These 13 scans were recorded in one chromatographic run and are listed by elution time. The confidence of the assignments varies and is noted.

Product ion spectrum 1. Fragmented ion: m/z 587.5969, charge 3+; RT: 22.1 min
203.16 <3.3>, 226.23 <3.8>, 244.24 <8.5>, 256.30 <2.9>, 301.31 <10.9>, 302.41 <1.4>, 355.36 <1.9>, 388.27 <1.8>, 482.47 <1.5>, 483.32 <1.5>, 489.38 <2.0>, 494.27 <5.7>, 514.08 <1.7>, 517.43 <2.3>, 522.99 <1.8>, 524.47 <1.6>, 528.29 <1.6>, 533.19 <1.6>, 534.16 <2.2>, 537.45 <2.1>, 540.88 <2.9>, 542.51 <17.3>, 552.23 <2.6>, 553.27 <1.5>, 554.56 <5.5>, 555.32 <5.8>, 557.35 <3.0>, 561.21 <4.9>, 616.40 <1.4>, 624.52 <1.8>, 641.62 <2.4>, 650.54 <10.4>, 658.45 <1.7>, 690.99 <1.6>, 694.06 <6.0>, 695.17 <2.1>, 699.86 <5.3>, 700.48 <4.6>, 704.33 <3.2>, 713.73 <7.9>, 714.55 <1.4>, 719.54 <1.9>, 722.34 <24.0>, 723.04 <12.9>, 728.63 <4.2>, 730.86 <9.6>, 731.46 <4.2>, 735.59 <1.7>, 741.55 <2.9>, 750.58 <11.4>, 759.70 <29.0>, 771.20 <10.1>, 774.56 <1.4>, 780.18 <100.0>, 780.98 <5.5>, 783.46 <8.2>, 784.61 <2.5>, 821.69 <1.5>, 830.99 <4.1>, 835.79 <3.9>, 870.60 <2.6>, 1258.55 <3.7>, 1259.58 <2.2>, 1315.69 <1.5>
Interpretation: no reliable match

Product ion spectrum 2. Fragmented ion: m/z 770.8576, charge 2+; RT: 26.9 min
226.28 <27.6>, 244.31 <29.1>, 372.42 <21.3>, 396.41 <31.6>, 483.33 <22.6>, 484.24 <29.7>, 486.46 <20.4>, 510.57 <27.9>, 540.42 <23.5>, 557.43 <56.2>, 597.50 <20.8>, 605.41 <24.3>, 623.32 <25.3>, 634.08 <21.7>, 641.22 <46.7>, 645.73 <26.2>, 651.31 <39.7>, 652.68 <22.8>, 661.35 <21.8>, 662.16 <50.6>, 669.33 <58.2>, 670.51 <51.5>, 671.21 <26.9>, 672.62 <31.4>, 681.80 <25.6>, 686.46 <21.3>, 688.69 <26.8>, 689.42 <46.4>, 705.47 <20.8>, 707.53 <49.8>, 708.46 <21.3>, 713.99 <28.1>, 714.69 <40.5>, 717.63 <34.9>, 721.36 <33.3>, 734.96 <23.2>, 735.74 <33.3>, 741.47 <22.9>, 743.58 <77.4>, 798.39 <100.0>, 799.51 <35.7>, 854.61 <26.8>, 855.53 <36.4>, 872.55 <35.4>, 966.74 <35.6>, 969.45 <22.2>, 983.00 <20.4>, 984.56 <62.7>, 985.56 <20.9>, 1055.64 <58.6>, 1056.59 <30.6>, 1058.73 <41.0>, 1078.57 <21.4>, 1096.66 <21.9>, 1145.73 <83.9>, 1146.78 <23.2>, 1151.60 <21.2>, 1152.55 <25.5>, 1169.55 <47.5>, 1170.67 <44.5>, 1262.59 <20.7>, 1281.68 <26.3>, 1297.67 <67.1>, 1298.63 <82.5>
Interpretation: GGSH[Carbamidomethyl]SWEGEANKPK [60%] / [Carbamidomethyl]-GGSHSWEGEANKPK [30%]
Too few site-determining ions to place the modification firmly.
What each peak is, assuming the first: 798.39 b7 | 1145.73 y10 | 743.58 y7 | 1297.67 b12 | 984.56 b9 | 1055.64 b10 | 669.33 b6 | 557.43 y5 | 1169.55 b11 | 1058.73 y9 | 651.31 b6-H2O | 855.53 b8 | 799.51 b7 iso1 | 872.55 y8 | 396.41 b4 | 1056.59 b10 iso1 | 244.31 y2 | 713.99 y12++ | 226.28 y2-H2O | 854.61 y8-H2O | 1152.55 b11-NH3 | 540.42 y5-NH3 | 1146.78 y10 iso1 | 483.33 b5 | 372.42 y3 | 686.46 y6 | 1151.60 b11-H2O | 985.56 b9 iso1 | 486.46 y4

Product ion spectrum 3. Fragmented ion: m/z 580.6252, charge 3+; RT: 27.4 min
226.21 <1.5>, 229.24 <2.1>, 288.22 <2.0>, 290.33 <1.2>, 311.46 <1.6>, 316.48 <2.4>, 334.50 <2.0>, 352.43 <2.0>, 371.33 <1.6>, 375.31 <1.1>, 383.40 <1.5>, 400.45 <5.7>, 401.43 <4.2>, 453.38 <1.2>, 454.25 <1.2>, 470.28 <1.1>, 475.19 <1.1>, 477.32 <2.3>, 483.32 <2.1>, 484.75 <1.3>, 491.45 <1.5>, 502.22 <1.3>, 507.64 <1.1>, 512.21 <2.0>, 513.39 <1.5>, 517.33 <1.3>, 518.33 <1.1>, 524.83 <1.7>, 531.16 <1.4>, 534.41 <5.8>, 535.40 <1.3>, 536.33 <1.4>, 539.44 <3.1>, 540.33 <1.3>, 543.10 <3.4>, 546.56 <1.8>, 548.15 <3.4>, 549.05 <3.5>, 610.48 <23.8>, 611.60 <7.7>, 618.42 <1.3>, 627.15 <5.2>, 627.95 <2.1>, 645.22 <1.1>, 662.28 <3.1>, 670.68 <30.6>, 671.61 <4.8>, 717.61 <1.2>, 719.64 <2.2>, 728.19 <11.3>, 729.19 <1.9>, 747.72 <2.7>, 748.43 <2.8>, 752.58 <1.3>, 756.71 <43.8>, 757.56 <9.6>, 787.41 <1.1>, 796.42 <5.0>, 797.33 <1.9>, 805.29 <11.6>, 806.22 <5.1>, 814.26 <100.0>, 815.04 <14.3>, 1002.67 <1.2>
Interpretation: LN[Deamidated]GDSNANTNKPLPQR [90%]
What each peak is: 814.26 y15++ | 756.71 y14++ | 670.68 y12++ | 610.48 y5 | 805.29 y15-H2O++ | 728.19 y13++ | 611.60 y5 iso1 | 534.41 y9++ | 400.45 y3 | 627.15 y11++ | 747.72 y14-H2O++ | 477.32 y8++ | 229.24 b2

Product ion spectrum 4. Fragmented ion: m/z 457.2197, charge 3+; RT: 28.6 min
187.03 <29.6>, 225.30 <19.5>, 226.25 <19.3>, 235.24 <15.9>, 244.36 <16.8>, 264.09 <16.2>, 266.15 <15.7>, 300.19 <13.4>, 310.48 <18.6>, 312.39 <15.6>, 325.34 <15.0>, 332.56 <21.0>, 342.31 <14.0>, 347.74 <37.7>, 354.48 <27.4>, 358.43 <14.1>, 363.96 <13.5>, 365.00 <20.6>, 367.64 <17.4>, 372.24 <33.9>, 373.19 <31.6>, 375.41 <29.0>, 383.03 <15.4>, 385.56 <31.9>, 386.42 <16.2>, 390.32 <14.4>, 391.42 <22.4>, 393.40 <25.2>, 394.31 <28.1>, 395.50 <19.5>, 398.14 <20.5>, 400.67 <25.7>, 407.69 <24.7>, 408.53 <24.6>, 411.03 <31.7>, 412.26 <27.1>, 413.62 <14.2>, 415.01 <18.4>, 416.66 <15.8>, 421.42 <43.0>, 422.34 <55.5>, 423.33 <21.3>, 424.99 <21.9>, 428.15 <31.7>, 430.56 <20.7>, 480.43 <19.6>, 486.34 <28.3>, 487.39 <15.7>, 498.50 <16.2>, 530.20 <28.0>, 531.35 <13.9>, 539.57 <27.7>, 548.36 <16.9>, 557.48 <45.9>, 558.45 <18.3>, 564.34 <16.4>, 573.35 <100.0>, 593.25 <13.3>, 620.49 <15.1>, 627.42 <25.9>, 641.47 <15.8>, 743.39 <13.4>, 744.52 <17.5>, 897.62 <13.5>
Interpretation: SHSWEGEANKPK [99%]
What each peak is: 573.35 y10++ | 557.48 y5 | 372.24 y3 or y7++ | 486.34 y4 | 627.42 b5 | 225.30 b2 | 558.45 y5 iso1 | 244.36 y2 | 743.39 y7

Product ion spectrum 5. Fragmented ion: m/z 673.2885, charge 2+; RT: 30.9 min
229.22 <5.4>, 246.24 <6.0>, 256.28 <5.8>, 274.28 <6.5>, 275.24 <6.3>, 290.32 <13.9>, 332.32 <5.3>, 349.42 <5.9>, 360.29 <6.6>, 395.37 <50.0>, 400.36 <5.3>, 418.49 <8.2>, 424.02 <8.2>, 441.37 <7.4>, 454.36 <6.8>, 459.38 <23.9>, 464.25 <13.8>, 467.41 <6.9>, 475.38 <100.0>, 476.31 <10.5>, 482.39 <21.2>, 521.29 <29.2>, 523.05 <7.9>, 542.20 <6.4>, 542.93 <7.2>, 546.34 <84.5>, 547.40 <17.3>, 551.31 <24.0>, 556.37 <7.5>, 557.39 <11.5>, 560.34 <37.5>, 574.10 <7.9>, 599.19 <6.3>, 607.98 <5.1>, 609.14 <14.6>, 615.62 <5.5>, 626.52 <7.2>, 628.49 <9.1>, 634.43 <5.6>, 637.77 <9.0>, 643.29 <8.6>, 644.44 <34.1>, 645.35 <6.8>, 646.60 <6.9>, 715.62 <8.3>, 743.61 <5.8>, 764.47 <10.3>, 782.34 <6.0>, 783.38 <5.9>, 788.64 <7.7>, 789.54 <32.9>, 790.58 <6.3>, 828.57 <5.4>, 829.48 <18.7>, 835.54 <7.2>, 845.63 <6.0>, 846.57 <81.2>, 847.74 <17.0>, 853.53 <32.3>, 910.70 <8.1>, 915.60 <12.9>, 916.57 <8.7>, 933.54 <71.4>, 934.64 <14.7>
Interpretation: EPWSGQN[Deamidated]AGQDR [85%] / EPWSGQ[Deamidated]NAGQDR [15%]
Too few site-determining ions to place the modification firmly.
What each peak is, assuming the first: 475.38 y4 | 546.34 y5 | 846.57 y8 | 933.54 y9 | 395.37 y7++ or b3-H2O | 560.34 y10++ | 644.44 y6-NH3 | 789.54 y7 | 853.53 b8-H2O | 482.39 b4-H2O | 829.48 y8-NH3 | 547.40 y5 iso1 | 847.74 y8 iso1 | 934.64 y9 iso1 | 609.14 y11++ | 290.32 y2 | 915.60 y9-H2O | 557.39 b5 | 476.31 y4 iso1 | 916.57 y9-H2O iso1 | 424.02 y8++ | 467.41 y9++ | 645.35 y6-NH3 iso1 | 790.58 y7 iso1 | 828.57 y8-H2O | 400.36 y3-H2O

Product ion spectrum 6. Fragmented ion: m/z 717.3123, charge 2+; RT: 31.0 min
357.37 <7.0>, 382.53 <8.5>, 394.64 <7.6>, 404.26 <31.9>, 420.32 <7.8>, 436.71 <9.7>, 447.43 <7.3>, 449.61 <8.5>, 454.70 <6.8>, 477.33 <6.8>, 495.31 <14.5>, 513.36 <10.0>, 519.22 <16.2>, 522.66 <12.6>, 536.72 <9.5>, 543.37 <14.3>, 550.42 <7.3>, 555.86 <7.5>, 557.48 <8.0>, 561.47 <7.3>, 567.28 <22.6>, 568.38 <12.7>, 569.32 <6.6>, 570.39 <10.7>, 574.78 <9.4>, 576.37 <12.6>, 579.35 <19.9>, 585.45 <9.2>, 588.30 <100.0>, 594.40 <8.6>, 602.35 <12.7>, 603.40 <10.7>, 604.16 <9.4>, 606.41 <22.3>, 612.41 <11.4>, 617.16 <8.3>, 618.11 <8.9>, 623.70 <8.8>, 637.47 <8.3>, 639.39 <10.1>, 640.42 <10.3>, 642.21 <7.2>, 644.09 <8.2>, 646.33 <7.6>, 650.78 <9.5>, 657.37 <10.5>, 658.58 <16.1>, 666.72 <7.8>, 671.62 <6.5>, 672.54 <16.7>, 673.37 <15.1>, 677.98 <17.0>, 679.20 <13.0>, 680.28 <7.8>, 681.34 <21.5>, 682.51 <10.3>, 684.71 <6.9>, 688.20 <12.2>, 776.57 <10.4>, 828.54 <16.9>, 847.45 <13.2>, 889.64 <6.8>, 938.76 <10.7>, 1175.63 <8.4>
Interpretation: [Formyl]-TEPGSSAAVSDPC[Carbamidomethyl]K [25%] / T[Formyl]EPGSSAAVSDPC[Carbamidomethyl]K [5%]
Too few site-determining ions to place the modification firmly.
What each peak is, assuming the first: 588.30 y12++ or y5-H2O | 404.26 y3 | 606.41 y5 | 828.54 b9 | 519.22 y4 | 847.45 y8 | 776.57 y7 | 640.42 b7-H2O | 1175.63 y12

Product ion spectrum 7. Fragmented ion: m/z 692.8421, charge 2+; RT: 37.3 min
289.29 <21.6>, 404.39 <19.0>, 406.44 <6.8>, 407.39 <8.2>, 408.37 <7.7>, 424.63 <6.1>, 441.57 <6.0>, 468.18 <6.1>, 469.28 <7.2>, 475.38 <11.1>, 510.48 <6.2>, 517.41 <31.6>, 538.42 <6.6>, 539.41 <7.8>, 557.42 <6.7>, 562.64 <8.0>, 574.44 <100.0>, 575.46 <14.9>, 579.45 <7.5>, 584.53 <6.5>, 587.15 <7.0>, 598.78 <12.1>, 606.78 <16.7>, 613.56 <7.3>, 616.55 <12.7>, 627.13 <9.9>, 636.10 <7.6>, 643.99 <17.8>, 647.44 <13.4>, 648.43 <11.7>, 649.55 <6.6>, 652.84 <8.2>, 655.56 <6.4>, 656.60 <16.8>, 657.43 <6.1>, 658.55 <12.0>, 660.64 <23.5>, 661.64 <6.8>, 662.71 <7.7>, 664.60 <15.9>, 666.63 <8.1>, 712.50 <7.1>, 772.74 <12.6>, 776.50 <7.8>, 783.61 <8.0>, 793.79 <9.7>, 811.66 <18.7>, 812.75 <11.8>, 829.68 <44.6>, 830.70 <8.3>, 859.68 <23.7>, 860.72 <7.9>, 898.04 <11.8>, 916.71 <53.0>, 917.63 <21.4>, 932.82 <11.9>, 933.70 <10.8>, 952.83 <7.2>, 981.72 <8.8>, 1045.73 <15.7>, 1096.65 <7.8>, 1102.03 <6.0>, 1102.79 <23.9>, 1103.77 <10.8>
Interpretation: unidentified

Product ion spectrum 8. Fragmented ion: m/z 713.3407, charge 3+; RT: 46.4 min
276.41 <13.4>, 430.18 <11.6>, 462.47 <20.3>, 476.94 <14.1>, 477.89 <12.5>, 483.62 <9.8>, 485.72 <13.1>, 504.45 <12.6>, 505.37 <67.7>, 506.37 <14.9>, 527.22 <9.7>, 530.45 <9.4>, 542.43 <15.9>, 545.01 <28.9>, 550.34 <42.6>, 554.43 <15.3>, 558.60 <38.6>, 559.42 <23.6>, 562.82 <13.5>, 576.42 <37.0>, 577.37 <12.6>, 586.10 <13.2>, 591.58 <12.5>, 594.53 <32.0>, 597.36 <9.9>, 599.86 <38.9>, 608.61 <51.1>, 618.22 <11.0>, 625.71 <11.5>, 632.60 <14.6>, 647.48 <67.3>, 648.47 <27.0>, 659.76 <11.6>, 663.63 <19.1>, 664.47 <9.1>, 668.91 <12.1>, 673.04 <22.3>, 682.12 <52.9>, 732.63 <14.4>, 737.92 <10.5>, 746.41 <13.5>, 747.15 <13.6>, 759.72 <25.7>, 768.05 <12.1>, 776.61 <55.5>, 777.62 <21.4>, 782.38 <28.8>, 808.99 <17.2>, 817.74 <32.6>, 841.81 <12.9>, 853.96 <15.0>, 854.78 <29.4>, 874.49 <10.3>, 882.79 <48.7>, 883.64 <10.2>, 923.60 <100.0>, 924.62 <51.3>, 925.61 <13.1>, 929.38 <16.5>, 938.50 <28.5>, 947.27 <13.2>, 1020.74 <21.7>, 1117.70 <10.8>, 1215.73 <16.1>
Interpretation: no confident match

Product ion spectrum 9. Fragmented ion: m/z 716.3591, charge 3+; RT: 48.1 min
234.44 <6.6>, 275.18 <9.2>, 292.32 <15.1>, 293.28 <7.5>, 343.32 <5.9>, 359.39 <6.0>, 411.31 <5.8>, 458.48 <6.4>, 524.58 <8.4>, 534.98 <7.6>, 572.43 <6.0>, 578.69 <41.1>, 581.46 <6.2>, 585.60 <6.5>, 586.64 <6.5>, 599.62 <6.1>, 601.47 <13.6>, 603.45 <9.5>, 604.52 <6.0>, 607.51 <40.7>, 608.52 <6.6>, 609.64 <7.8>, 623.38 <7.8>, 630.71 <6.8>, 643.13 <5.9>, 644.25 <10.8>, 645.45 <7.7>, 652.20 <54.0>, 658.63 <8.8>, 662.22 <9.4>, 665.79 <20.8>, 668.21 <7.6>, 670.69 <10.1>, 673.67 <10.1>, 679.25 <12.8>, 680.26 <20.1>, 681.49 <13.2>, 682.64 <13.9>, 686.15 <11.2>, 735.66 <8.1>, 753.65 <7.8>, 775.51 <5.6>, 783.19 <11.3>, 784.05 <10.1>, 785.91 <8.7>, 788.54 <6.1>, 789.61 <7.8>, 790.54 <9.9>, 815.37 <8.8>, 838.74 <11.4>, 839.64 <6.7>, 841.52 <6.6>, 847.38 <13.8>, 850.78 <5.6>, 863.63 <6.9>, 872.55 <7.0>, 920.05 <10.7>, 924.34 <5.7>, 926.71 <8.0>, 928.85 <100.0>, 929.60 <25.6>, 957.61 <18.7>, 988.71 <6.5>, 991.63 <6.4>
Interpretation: YQYQYVPTLQQQPPHTR [99%]
What each peak is: 928.85 y15++ | 652.20 y11++ | 578.69 b9++ | 607.51 y5 | 292.32 b2 or b4++ | 847.38 y14++ | 783.19 y13++ | 603.45 y10++ | 662.22 y16+++ | 275.18 b2-NH3 | 863.63 y7 | 608.52 y5 iso1 | 991.63 y8 | 924.34 b7-H2O

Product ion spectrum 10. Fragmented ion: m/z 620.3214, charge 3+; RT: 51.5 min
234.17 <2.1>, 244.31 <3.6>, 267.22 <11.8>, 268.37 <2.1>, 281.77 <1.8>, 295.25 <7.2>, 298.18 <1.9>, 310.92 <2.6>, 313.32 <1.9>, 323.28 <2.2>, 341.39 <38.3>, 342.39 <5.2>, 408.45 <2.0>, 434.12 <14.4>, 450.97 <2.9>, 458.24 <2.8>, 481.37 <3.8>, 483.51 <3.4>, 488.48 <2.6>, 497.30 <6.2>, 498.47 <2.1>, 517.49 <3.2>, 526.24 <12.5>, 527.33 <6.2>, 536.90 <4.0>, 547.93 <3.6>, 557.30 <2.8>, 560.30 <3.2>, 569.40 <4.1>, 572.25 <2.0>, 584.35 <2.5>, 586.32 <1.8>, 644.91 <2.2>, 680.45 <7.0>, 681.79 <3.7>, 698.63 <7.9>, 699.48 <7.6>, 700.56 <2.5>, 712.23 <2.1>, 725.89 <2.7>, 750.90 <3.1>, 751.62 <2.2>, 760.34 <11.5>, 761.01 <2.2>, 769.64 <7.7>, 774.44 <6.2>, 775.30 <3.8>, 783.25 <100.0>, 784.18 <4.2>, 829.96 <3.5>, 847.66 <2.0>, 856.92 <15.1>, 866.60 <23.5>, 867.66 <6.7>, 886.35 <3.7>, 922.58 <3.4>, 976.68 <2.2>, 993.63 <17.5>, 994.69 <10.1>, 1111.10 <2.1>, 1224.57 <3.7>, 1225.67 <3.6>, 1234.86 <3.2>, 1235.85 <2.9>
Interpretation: FFN[Deamidated]SKPVTAPAELDPPK [85%]
What each peak is: 783.25 y15++ | 341.39 y3 | 866.60 y8 | 993.63 b9 | 856.92 b16++ or y16++ | 434.12 y8++ | 267.22 a2 | 760.34 b14++ | 994.69 b9 iso1 | 698.63 y6 | 769.64 y7 | 295.25 b2 | 680.45 y6-H2O | 867.66 y8 iso1 | 497.30 b4 | 244.31 y2 | 922.58 b8 | 1234.86 y12 | 1235.85 y12 iso1 | 323.28 y3-H2O | 498.47 b4 iso1

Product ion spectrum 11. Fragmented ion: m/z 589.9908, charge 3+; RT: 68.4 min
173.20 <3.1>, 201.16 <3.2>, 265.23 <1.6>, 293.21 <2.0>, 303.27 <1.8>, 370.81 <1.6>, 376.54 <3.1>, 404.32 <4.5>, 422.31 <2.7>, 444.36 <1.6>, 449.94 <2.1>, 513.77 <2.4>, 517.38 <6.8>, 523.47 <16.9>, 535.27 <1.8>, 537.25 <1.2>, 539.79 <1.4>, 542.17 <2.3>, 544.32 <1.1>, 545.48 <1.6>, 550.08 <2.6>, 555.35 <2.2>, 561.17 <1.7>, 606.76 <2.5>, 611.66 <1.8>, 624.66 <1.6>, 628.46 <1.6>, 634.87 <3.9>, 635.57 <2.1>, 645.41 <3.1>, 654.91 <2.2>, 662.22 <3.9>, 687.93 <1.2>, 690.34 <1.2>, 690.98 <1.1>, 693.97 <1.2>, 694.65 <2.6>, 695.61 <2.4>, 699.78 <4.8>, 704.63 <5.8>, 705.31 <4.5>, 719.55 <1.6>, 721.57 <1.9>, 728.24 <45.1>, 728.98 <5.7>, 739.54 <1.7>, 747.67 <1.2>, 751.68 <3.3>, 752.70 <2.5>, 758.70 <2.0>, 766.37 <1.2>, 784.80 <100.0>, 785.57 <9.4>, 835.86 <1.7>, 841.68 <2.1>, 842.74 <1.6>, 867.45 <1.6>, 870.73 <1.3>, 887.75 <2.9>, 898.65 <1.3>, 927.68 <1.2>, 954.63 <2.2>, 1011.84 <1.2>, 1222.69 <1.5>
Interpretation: SILGEEGALFPH[Carbamidomethyl]IVTK [45%] / SILGEEGALFPHIVTK[Carbamidomethyl] [10%]
Too few site-determining ions to place the modification firmly.
What each peak is, assuming the first: 784.80 y14++ | 728.24 y13++ | 523.47 y14+++ | 634.87 y11++ | 201.16 b2 | 173.20 a2 | 542.17 y9++ | 654.91 b12++ | 449.94 y7++

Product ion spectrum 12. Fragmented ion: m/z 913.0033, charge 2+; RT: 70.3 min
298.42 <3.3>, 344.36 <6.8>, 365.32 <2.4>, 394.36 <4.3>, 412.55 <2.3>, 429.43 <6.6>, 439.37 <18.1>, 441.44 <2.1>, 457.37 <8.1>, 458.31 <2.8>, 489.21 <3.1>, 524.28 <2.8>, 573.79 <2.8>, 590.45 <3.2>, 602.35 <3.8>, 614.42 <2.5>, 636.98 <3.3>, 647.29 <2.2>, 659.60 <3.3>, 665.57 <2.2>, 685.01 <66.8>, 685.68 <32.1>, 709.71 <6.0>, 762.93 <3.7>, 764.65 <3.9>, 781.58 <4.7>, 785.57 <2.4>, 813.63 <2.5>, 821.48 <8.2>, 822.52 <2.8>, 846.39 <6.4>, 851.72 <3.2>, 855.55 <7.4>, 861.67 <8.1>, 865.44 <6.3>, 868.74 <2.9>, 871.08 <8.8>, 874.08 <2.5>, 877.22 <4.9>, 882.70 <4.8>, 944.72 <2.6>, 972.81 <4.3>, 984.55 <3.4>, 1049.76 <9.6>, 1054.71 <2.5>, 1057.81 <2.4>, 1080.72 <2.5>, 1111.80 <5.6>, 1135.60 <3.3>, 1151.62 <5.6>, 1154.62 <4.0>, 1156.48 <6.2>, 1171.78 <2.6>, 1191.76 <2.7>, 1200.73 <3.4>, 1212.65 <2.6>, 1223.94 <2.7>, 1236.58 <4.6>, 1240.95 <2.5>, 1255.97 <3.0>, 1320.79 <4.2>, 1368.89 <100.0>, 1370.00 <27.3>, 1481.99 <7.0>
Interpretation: none found

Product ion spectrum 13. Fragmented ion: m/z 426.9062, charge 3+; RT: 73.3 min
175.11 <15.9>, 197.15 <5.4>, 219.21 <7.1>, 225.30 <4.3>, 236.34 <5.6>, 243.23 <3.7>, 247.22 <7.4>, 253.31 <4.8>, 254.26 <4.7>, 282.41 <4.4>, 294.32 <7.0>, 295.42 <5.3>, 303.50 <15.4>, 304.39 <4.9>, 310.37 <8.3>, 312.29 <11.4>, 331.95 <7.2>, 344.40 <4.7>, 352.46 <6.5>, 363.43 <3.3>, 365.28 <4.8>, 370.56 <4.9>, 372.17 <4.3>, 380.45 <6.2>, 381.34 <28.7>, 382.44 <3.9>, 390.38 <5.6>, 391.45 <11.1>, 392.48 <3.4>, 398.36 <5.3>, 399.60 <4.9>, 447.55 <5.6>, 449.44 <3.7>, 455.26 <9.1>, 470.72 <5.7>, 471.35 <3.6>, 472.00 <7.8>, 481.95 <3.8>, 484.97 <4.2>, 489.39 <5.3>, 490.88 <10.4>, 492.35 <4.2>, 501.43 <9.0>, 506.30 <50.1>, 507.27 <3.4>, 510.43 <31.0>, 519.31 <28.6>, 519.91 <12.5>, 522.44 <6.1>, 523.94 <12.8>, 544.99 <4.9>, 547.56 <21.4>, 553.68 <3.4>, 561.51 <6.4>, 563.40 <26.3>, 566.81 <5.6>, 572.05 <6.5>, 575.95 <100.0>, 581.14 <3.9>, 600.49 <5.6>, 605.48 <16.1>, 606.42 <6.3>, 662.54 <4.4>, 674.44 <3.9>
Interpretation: KLE[Carbamidomethyl]FVVGHHR [35%] / KLEFVVGH[Carbamidomethyl]HR [25%] / [Carbamidomethyl]-KLEFVVGHHR [5%]
Too few site-determining ions to place the modification firmly.
What each peak is, assuming the first: 575.95 y9++ | 506.30 y4 | 510.43 y8-H2O++ | 519.31 y8++ | 605.48 y5 | 175.11 y1 | 303.50 y5++ | 312.29 y2 | 606.42 y5 iso1 | 674.44 b5 | 449.44 y3 | 507.27 y4 iso1

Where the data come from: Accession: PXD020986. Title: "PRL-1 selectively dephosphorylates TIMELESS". Sample origin: Drosophila melanogaster. Recorded for this sample: strain: S2; material: cells, immunoprecipitated gel band. The protease used was trypsin. Mass spectrometer: LTQ Orbitrap Elite. Fragmentation method: CID. Fragment m/z values are accurate only to about 0.5.